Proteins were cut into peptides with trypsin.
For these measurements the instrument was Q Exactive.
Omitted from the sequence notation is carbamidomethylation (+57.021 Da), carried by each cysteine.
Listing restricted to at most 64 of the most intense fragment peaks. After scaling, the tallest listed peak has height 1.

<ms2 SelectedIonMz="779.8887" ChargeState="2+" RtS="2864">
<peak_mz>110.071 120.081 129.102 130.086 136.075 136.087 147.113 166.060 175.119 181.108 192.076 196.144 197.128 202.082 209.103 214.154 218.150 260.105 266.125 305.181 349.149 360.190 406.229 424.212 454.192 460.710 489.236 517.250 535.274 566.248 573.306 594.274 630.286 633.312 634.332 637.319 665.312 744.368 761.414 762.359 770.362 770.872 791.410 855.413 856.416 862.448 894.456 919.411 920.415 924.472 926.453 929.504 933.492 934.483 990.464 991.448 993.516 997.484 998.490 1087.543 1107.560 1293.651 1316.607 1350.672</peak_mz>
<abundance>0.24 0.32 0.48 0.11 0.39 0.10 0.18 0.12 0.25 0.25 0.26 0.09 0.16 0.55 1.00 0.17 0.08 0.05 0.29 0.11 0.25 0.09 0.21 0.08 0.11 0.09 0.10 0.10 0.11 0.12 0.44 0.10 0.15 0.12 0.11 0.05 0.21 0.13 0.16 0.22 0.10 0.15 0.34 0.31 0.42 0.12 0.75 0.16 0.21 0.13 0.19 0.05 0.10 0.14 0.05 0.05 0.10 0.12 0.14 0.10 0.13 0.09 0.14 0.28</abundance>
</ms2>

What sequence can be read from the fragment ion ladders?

The precursor at m/z 779.8887, charge 2+, has a neutral mass of 1557.763 Da.

Stepping through the y ions from the C-terminus, beginning from water plus a proton (19.018):
y1 147.113: +128.095 = K
y2 218.150: +71.037 = A
y3 305.181: +87.031 = S
y4 406.229: +101.048 = T
y5 535.274: +129.045 = E
y6 634.332: +99.058 = V
y8 894.456: +260.124 = a gap consistent with L/I + M(+15.99), or P + Y
y9 993.516: +99.060 = V
y10 1107.560: +114.044 = N
y11 1293.651: +186.091 = W
y12 1350.672: +57.021 = G
End of the y ladder to MH+: 208.10 = a gap consistent with A + H

b series | from N-terminus | start H+ (1.007):
b2 209.103: +208.096 = a gap consistent with A + H
b3 266.125: +57.022 = G
b5 566.248: +300.123 = a gap consistent with H + Y, or N + W
b6 665.312: +99.064 = V
b7 762.359: +97.047 = P

Joining the ladders at b 762.359 and y 634.332: 163.09 = Y

The steps fix (208.096 Da)GWNVPYVETSAK, where a mass stands for residues that they leave open.

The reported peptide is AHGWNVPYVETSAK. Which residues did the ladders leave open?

AH weighs 208.096, for the gap of 208.096.
Its calculated mass is 1557.758 Da, and the precursor gives 1557.763.

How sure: confident, 99%
Assignments: 110.071 [immonium H], 129.102 [y1-H2O], 130.086 [y1-NH3], 136.075 [immonium Y], 147.113 [y1], 181.108 [a2], 197.128 [VP internal], 209.103 [b2], 218.150 [y2], 266.125 [b3], 305.181 [y3], 360.190 [VPY internal], 406.229 [y4], 489.236 [PYVE internal], 535.274 [y5], 566.248 [b5], 634.332 [y6], 637.319 [a6], 665.312 [b6], 744.368 [y13^2], 762.359 [b7], 770.872 [p-H2O^2], 894.456 [y8], 993.516 [y9], 1107.560 [y10], 1293.651 [y11], 1350.672 [y12]
Apparently also in the isolation window: QINDYYKELSER [z=2] - 175.119 [y1], 761.414 [y6], 924.472 [y7], 1087.543 [y8], 1316.607 [y10]